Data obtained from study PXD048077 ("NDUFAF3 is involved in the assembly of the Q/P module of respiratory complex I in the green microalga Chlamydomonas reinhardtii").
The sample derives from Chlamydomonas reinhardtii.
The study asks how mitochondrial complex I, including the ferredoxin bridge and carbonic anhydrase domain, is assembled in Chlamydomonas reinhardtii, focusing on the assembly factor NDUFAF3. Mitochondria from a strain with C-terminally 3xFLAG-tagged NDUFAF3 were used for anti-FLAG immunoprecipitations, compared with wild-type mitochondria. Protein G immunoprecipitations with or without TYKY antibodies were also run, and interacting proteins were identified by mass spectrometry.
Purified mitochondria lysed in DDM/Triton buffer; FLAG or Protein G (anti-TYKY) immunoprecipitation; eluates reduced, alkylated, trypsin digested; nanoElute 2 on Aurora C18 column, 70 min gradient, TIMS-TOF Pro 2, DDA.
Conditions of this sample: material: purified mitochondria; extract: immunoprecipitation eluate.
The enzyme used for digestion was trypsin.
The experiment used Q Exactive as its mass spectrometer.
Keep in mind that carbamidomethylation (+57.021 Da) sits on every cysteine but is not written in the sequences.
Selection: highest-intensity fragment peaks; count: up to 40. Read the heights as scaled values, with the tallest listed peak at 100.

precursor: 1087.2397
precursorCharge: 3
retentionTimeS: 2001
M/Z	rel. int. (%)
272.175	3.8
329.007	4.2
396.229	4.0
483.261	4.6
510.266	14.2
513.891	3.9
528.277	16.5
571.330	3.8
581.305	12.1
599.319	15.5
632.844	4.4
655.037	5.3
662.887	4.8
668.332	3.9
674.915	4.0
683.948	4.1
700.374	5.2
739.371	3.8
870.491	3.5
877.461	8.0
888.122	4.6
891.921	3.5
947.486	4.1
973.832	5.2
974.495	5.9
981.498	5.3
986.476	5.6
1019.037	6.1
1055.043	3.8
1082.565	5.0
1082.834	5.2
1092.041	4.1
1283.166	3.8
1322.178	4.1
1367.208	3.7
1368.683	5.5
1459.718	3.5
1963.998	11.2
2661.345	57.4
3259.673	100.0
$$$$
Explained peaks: {"272.175": "y(2)", "510.266": "b(7)-18", "528.277": "b(7)", "581.305": "b(8)-18", "599.319": "b(8)", "947.486": "y(20)(2+)", "974.495": "y(21)-17(2+)", "981.498": "b(12)", "1322.178": "y(29)-18(2+)", "2661.345": "y(29)"}
Putative peptide: ATVAGGAAPGIDTAAAAAAPAADAAAAGPKEETLSPR - 60%